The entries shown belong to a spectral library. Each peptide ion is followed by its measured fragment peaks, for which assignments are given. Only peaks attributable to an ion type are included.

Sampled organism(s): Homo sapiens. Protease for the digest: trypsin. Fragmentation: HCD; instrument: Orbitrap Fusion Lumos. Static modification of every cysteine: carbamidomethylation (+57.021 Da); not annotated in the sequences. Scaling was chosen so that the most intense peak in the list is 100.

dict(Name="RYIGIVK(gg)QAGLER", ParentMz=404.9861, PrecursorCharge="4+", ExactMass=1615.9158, m_z=[136.076, 175.119, 292.175, 304.162, 320.172, 328.182, 371.205, 433.255, 458.256, 462.284, 474.266, 490.278, 507.788, 545.307, 575.365, 603.364, 656.338, 673.362, 702.426, 915.499], y=[15, 31, 12, 21, 38, 8, 15, 14, 19, 10, 38, 100, 18, 46, 29, 35, 15, 58, 10, 20], ion=["Imm-Y", "y1", "a2", "y2", "b2", "y6-H2O 2+", "internal-K(gg)Q", "b3", "y7 2+", "a4", "y4", "b4", "y8 2+", "y5", "a5", "b5", "y6-NH3", "y6", "b6", "y7"])
Match confidence: near certain